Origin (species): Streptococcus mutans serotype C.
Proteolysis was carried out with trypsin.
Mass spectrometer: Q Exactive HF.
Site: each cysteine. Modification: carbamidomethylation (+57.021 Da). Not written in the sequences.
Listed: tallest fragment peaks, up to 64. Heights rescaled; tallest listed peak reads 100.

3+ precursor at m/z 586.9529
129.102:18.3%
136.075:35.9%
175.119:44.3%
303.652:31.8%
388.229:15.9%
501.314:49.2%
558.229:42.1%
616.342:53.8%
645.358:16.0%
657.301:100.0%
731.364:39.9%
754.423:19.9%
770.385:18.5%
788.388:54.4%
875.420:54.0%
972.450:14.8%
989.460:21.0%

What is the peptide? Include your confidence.
EHGYAVLNSGDDLNVR - almost certain

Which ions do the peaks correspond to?
imm Y at 136.075; y1+ at 175.119; y3+ at 388.229; y4+ at 501.314; b5+ at 558.229; y5+ at 616.342; b6+ at 657.301; y6+ at 731.364; b7+ at 770.385; y7+ at 788.388; y8+ at 875.420; y9+ at 989.460